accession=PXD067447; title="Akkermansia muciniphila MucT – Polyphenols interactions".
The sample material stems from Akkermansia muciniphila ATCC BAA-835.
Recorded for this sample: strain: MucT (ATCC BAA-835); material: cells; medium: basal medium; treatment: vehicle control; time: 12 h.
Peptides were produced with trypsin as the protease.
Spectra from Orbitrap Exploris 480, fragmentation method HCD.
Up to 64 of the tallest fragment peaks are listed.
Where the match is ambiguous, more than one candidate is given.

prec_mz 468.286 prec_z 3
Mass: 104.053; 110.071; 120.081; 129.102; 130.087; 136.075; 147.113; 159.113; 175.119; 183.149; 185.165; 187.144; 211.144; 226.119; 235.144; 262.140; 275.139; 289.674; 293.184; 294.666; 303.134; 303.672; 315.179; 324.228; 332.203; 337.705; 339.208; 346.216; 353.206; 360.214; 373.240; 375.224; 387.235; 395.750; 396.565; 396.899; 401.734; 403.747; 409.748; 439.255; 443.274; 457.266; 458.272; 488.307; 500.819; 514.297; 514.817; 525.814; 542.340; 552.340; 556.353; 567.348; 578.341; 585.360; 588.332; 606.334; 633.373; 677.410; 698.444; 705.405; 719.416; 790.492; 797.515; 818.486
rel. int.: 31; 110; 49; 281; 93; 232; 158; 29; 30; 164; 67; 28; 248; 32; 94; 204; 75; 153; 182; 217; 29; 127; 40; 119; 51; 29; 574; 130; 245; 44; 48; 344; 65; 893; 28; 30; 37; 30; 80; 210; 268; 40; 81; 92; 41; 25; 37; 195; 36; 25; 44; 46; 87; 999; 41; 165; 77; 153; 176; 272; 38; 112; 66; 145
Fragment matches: 147.113: y1 +K | 262.140: y2 +D | 375.224: y3 +I | 488.307: y4 +I | 585.360: y5 +P | 293.184: y5(2+) | 698.444: y6 +I | 797.515: y7 +V | 315.179: b3 +RGT | 443.274: b4 +K | 606.334: b5 +Y | 303.672: b5(2+) | 705.405: b6 +V | 353.206: b6(2+) | 818.486: b7 +I | 409.748: b7(2+) | 458.272: b8(2+) +P | 514.817: b9(2+) +I | 129.102: y1-H2O | 130.087: y1-NH3 | 567.348: y5-H2O | 294.666: b5-H2O(2+) | 578.341: a5 | 677.410: a6 | 790.492: a7 | 183.149: internal IP-CO | 211.144: internal IP | 324.228: internal IPI | 439.255: internal PIID | 136.075: imm Y
Candidates, best first:
#1 RGTKYVIPIIDK, 99%
Modifications: none
Molecular formula: C65H111N17O17
Intensity explained: 63%
From protein: Uncharacterized protein (Amuc_1099, B2UR40)
Residues the ladder does not order: R1-T3